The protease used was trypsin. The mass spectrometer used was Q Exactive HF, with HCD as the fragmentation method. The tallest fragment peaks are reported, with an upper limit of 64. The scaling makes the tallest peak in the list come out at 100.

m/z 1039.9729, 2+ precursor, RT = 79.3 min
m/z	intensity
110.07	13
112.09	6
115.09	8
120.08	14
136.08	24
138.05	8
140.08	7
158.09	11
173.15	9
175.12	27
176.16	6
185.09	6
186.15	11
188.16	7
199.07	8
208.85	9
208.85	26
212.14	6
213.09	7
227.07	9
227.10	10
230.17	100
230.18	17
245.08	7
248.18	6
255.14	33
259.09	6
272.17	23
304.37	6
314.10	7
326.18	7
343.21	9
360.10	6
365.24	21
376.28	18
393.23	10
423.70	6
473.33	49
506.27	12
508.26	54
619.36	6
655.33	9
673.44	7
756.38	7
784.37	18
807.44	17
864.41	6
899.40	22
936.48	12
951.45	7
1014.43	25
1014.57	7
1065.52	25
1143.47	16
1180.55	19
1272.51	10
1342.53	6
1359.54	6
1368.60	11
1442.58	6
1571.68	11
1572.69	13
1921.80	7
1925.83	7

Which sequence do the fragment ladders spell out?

With m/z 1039.9729 and charge 2+, the precursor has a neutral mass of 2077.931 Da.

y series read C-terminus first; origin at water plus a proton (19.018):
y1 175.12: +156.10 = R
y2 272.17: +97.05 = P
y3 343.21: +71.04 = A
y4 506.27: +163.06 = Y
y5 619.36: +113.09 = L/I
y7 807.44: +188.08 = a gap consistent with G + M, or S + T
y8 936.48: +129.04 = E
y9 1065.52: +129.04 = E
y10 1180.55: +115.03 = D
y 1571.68: +391.13 = an unassigned stretch
From the final y ion to the full peptide (MH+): 507.26 = a gap consistent with D + Y, or F + M, or M + M(+15.99), after taking off the terminal +229.16

The b ladder begins at 1.007 (a proton) and is read from the N-terminus:
b1 393.23: +392.22 = Y with the terminal +229.16
b2 508.26: +115.03 = D
b3 655.33: +147.07 = F
b4 784.37: +129.04 = E
b5 899.40: +115.03 = D
b6 1014.43: +115.03 = D
b7 1143.47: +129.04 = E
b8 1272.51: +129.04 = E
b9 1359.54: +87.03 = S

The complement of y 619.36 lies 101.05 from b 1359.54: T

For the matched peptide, (tmt)-YDFEDDEESTIYAPR, the calculated mass is 2077.932 Da. Note that the steps do not separate L from I.

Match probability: 99%
Ions assigned: 112.09 imm. R-NH3, 120.08 imm. F, 136.08 imm. Y, 158.09 y1-NH3, 175.12 y1, 227.07 internal-ED-H2O, 230.17 whole tag, 245.08 internal-ED, 255.14 y2-NH3, 259.09 internal-EE, 272.17 y2, 326.18 y3-NH3, 343.21 y3, 360.10 internal-EDD, 365.24 a1, 393.23 b1, 506.27 y4, 508.26 b2, 619.36 y5, 655.33 b3, 756.38 a4, 784.37 b4, 807.44 y7, 899.40 b5, 936.48 y8, 1014.43 b6, 1065.52 y9, 1143.47 b7, 1180.55 y10, 1272.51 b8, 1359.54 b9, 1442.58 b10-H2O, 1571.68 y13, 1572.69 y13 13C